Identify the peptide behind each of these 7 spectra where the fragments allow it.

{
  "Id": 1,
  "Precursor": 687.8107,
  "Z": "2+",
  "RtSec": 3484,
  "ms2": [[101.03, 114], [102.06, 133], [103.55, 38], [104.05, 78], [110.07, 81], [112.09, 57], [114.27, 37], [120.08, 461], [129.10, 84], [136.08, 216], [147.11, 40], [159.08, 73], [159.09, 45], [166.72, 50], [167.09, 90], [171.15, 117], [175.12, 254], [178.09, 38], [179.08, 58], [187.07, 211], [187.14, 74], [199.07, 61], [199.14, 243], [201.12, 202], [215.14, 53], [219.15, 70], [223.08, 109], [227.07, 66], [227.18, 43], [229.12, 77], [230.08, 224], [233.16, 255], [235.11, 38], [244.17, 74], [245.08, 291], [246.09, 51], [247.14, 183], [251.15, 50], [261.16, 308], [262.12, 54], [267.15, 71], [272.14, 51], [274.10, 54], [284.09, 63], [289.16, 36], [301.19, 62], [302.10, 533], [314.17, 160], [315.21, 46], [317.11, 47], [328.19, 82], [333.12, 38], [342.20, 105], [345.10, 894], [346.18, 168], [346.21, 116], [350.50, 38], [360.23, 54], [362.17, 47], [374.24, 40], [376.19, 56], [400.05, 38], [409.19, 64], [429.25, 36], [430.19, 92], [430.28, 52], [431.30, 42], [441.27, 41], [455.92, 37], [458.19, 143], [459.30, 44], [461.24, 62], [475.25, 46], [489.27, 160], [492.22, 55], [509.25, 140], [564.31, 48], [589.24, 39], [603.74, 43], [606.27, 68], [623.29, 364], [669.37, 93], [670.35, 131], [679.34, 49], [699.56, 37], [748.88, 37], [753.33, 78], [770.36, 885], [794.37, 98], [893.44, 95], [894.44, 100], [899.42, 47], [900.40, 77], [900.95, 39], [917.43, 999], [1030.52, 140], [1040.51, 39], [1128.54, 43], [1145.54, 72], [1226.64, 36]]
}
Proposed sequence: [+43.0058]-GEDLFFNYGNR - firm, 99%
Ion assignments: b1 = 101.03, immonium E = 102.06, immonium R-NH3 = 112.09, immonium F = 120.08, immonium Y = 136.08, y1 = 175.12, internal DL-CO = 201.12, internal ED-H2O = 227.07, internal DL = 229.12, b2 = 230.08, internal LF-CO = 233.16, internal ED = 245.08, internal LF = 261.16, internal FN = 262.12, y2-NH3 = 272.14, y2 = 289.16, a3 = 317.11, b3 = 345.10, y3 = 346.18, internal DLF = 376.19, internal FFN = 409.19, a4 = 430.19, b4 = 458.19, y4-NH3 = 492.22, y4 = 509.25, y5-NH3 = 606.27, y5 = 623.29, y6-NH3 = 753.33, y6 = 770.36, y7-NH3 = 900.40, y7 = 917.43, y8 = 1030.52, y9 = 1145.54

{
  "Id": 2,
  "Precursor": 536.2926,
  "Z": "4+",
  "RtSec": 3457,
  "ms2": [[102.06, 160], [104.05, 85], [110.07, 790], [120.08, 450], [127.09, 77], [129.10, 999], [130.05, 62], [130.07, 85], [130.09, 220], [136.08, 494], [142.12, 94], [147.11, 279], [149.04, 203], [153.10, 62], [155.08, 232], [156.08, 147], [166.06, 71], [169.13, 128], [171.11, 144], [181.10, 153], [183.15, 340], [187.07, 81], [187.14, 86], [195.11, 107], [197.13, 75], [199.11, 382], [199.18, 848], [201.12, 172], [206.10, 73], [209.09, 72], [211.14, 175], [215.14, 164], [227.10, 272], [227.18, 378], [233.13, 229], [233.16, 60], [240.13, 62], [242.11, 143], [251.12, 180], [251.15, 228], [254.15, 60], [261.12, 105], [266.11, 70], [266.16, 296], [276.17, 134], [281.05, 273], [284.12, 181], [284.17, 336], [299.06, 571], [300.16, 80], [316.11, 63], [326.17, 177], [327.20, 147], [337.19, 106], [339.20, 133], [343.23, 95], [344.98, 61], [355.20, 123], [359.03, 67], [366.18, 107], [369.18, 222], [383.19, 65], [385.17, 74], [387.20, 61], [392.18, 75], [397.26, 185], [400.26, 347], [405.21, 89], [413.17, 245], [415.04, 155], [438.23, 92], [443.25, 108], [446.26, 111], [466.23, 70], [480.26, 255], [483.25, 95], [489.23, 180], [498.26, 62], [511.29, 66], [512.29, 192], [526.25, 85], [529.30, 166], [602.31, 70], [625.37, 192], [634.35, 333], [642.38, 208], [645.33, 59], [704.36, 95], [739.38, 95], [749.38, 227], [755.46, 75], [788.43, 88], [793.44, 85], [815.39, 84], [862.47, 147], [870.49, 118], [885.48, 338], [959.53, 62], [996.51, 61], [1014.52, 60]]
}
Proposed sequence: ILTPEGEIFKEPYLDIHK - firm, 99%
Ion assignments: immonium E = 102.06, immonium H = 110.07, immonium F = 120.08, y1-H2O = 129.10, y1-NH3 = 130.09, immonium Y = 136.08, y1 = 147.11, a2 = 199.18, b2 = 227.18, internal PEG-H2O = 266.11, y2-H2O = 266.16, internal PEG = 284.12, y2 = 284.17, internal GEI = 300.16, internal EGE = 316.11, internal KEP-H2O = 337.19, internal KEP = 355.20, internal DIH = 366.18, internal TPEG = 385.17, internal FKE-H2O = 387.20, internal YLD = 392.18, y3 = 397.26, internal FKE = 405.21, internal PEGE = 413.17, y7^2 = 443.25, internal PYLD = 489.23, y12^3 = 511.29, y4 = 512.29, internal PEGEI = 526.25, y5 = 625.37, internal PYLDIH = 739.38, y6 = 788.43, y7 = 885.48, y8-H2O = 996.51, y8 = 1014.52

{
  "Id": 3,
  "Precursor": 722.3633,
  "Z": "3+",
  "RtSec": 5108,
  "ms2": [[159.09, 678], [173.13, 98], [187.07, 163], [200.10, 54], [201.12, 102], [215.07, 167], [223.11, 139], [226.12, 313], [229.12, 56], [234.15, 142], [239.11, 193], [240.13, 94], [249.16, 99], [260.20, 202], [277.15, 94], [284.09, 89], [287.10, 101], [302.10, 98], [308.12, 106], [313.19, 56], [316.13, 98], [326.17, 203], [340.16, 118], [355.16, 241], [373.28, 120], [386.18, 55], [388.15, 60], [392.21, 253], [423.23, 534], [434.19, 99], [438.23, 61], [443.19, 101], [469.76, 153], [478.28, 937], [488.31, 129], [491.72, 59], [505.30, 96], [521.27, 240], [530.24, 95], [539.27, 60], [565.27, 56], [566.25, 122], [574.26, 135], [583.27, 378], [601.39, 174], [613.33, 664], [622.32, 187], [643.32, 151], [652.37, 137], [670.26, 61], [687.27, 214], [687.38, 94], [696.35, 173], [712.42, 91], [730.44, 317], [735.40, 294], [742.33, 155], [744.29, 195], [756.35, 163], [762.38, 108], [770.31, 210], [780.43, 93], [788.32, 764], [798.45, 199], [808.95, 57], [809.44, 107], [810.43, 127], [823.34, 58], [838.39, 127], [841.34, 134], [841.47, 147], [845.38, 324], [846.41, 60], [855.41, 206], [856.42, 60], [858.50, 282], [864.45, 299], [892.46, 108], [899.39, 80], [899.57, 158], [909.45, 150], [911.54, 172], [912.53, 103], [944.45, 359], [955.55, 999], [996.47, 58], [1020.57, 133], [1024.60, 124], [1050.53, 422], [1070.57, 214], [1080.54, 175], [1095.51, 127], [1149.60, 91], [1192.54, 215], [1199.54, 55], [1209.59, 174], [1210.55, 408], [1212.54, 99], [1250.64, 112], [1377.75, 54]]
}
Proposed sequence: [+42.0106]-GDSFTHTPPLDPQELDILK - firm, 99%
Ion assignments: a2 = 187.07, b2 = 215.07, y2 = 260.20, b3-H2O = 284.09, b3 = 302.10, internal PLD = 326.17, internal PQE = 355.16, y3 = 373.28, internal FTH = 386.18, internal PPLD = 423.23, b8-H2O^2 = 434.19, b8^2 = 443.19, y8-NH3^2 = 469.76, y8^2 = 478.28, y4 = 488.31, b9^2 = 491.72, internal PQELD = 583.27, y5 = 601.39, b6 = 687.27, y6-H2O = 712.42, y6 = 730.44, b7-H2O = 770.31, b7 = 788.32, y7-NH3 = 841.47, y7 = 858.50, b17-H2O^2 = 944.45, y8 = 955.55, y9 = 1070.57, b10 = 1095.51, b11-H2O = 1192.54, b11 = 1210.55

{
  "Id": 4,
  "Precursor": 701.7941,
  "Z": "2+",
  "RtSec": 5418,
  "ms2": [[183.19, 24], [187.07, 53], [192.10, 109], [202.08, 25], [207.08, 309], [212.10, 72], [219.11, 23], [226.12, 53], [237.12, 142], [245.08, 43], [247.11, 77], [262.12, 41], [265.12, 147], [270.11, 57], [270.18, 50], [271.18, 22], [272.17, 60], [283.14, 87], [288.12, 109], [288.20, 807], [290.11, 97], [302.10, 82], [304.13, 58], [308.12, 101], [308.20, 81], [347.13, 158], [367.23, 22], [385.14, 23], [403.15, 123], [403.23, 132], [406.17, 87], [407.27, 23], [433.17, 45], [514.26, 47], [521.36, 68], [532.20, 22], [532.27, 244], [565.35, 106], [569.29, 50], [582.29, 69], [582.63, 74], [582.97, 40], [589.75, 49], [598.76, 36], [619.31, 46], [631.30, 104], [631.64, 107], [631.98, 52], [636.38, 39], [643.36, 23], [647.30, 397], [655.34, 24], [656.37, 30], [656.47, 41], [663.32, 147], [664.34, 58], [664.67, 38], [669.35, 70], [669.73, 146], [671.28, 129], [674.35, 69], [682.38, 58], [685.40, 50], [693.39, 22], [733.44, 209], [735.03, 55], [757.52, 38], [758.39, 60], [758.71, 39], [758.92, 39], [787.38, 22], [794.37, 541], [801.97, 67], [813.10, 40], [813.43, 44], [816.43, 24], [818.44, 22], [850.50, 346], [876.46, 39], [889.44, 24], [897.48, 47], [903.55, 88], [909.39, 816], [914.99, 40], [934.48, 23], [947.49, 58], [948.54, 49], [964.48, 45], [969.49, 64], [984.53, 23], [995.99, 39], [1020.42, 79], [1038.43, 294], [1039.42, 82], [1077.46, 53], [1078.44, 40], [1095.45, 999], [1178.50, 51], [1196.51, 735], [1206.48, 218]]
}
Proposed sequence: [+43.0058]-YTGEDFDEDLR - firm, 99%
Ion assignments: internal GE = 187.07, b1 = 207.08, internal ED = 245.08, internal TGE-H2O = 270.11, y2-NH3 = 271.18, internal TGE = 288.12, y2 = 288.20, b2-H2O = 290.11, internal GED = 302.10, b2 = 308.12, b3-H2O = 347.13, internal TGED = 403.15, y3 = 403.23, y4-H2O = 514.26, y4 = 532.27, y10-H2O^2 = 589.75, y10^2 = 598.76, y5 = 647.30, y6 = 794.37, y7 = 909.39, y8-H2O = 1020.42, y8 = 1038.43, y9 = 1095.45, y10-H2O = 1178.50, y10 = 1196.51

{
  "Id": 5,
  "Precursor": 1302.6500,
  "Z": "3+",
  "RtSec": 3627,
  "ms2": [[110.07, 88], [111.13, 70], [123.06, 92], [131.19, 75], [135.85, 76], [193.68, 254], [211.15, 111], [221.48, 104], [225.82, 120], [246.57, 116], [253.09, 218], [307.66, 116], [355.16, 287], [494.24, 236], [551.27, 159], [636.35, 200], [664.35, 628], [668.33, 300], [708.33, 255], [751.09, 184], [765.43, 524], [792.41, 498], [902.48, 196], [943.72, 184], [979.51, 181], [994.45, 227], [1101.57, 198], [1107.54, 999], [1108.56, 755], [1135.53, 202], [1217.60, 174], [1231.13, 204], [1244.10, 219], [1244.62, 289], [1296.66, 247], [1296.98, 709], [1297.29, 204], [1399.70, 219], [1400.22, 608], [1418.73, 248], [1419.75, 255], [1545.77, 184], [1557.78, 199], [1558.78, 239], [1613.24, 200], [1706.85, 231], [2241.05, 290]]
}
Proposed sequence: HDLQGLQSDLPLTPEQ[+0.9840]LEAVFESLDRAHTGFLTAR - good, 90%
Ion assignments: immonium H = 110.07, b2 = 253.09, b4 = 494.24, b5 = 551.27, b6 = 664.35, y7 = 765.43, b7 = 792.41, y8 = 902.48, b9 = 994.45, b10 = 1107.54, y22^2 = 1244.62, p-H2O^3 = 1296.66, p-NH3^3 = 1296.98, y25^2 = 1400.22, b13 = 1418.73, y28^2 = 1557.78, y31^2 = 1706.85

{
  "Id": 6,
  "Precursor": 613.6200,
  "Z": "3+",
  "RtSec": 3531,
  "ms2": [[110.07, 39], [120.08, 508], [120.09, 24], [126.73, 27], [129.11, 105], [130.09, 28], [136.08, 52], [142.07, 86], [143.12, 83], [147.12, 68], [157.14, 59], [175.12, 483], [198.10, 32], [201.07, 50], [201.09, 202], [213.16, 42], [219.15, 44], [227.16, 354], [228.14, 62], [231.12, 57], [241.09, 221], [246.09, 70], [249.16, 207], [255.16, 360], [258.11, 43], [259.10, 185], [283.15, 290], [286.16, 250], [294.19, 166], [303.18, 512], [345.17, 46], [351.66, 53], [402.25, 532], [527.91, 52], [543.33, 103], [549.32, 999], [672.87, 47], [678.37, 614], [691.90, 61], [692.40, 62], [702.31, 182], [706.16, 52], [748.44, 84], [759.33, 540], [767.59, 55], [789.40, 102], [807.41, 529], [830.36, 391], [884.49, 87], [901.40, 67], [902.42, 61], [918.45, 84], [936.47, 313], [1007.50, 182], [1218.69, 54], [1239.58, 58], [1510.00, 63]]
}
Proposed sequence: LLTSQC[+57.0215]GAAEEEFVQR selected as M+1 - fair, 75%; else LLTSQ[+0.9840]C[+57.0215]GAAEEEFVQR - speculative, 15%
Either deamidation, or the instrument picked a heavier isotope.
Ion assignments (first sequence): immonium F = 120.08, y1 = 175.12, internal AE = 201.09, internal VQ = 228.14, internal EE-H2O = 241.09, internal EE = 259.10, y2-NH3 = 286.16, y2 = 303.18, y3 = 402.25, b5 = 543.33, y4 = 549.32, y5 = 678.37, y6-H2O = 789.40, y6 = 807.41, y7-H2O = 918.45, y8 = 1007.50

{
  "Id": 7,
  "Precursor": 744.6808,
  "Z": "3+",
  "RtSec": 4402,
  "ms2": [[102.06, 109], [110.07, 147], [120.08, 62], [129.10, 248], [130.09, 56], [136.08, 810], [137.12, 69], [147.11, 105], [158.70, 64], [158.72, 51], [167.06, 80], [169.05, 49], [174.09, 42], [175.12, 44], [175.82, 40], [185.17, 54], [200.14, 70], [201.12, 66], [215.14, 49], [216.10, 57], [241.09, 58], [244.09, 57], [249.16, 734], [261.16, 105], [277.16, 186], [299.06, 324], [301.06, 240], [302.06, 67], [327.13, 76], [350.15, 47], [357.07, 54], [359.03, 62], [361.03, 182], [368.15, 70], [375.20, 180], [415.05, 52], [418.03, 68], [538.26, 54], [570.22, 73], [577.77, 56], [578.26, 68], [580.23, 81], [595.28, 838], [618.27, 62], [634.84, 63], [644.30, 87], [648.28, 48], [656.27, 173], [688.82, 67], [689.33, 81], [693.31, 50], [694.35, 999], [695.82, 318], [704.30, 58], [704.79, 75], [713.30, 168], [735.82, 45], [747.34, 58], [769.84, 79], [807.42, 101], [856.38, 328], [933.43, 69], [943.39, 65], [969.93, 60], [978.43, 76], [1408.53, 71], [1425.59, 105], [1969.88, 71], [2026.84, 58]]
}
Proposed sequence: YLTEHPDPN[+0.9840]NENIVGYNNK - tentative, 55%; else YLTEHPDPNN[+0.9840]ENIVGYNNK - tentative, 45%
Positional isomers that this scan does not fully resolve.
Ion assignments (first sequence): immonium E = 102.06, immonium H = 110.07, y1-H2O = 129.10, y1-NH3 = 130.09, immonium Y = 136.08, y1 = 147.11, internal LT = 215.14, internal NE-CO = 216.10, internal NE = 244.09, a2 = 249.16, y2 = 261.16, b2 = 277.16, internal PN[+0.9840]N = 327.13, internal TEH = 368.15, y3 = 375.20, y4 = 538.26, internal PN[+0.9840]NEN = 570.22, y5-NH3 = 578.26, y5 = 595.28, b5 = 644.30, b11^2 = 656.27, y12^2 = 688.82, y12^2 13C = 689.33, y6 = 694.35, b12-H2O^2 = 704.30, b12-NH3^2 = 704.79, b12^2 = 713.30, b13^2 = 769.84, y7 = 807.42, b7 = 856.38, y17-NH3^2 = 969.93, y17^2 = 978.43, b12 = 1425.59

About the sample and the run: Species sampled: Homo sapiens. Cleaved with trypsin. The experiment used HCD for fragmentation.